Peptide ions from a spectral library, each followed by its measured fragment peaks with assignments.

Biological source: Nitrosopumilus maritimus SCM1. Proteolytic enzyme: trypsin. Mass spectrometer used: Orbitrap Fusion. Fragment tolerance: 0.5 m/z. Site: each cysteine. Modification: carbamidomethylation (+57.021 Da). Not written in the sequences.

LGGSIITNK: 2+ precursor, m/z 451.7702
99.26:122
129.14:274 y_1-H2O
130.15:116
143.13:173 a_2
147.14:215 y_1
171.17:391 b_2
173.16:527
199.17:148
201.15:164
218.18:221
226.15:171
228.14:115 b_3
240.23:96
244.21:154 y_2-NH3
258.19:86
261.20:195 y_2
294.20:163
297.19:164 b_4-H2O
315.23:186 b_4
322.75:108
331.30:143
362.28:503 y_3
363.26:88 y_3 13C
400.28:88 a_5
460.33:132
475.32:304 y_4
503.34:111
547.36:638
588.38:135 y_5
602.42:103
617.37:84
644.36:133
660.47:219
675.40:90 y_6
701.48:240
702.45:106
732.49:339 y_7
733.43:170 y_7 13C
789.51:1000 y_8
790.49:534 y_8 13C
Estimated probability: 99%

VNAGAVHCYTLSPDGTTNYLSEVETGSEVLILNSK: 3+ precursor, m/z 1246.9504
348.24:359 y_3
461.30:1000 y_4
462.30:265 y_4 13C
574.38:373 y_5
687.48:533 y_6
786.53:283 y_7
837.66:218
915.55:220 y_8
972.53:269 b_9
1002.64:276 y_9
1011.46:406 b_19(2+)
1012.02:481
1012.50:261
1059.65:667 y_10
1060.65:305 y_10 13C
1061.58:249
1160.72:677 y_11
1161.65:387 y_11 13C
1167.65:221
1168.58:306 b_11-H2O
1186.65:476 b_11
1187.66:499
1210.62:222
1234.22:312
1240.88:238
1255.68:281 b_12-H2O
1256.56:347
1260.54:249
1273.67:820 b_12
1274.70:542 b_12 13C
1275.60:238
1289.69:675 y_12
1290.76:525 y_12 13C
1388.86:442 y_13
1389.79:390 y_13 13C
1511.28:220
1517.83:245 y_14
1539.87:287
1604.87:420 y_15
1605.92:321 y_15 13C
Estimated probability: 99%

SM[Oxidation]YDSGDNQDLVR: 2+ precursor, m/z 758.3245
129.06:139
136.05:277 Y immonium
143.08:107
147.06:129
154.08:470
157.11:96 y_1-H2O
171.04:194
175.10:163 y_1
200.06:128
218.08:95 b_2-NH3
234.14:274
235.10:753 b_2
263.11:154
333.24:182
398.16:154 b_3
426.15:543
485.30:174 y_4-NH3
496.23:282
502.27:211 y_4
525.23:107
641.82:95
643.40:113
718.24:94
726.38:142 y_6-H2O
726.77:116
727.31:116
741.31:124
744.43:117 y_6
749.28:116 p-H2O(2+)
749.92:176
859.42:104 y_7
916.46:540 y_8
917.50:180 y_8 13C
1003.50:519 y_9
1004.46:305 y_9 13C
1118.56:499 y_10
1119.55:359 y_10 13C
1264.49:147 y_11-NH3
1281.61:1000 y_11
1282.57:484 y_11 13C
Estimated probability: 99%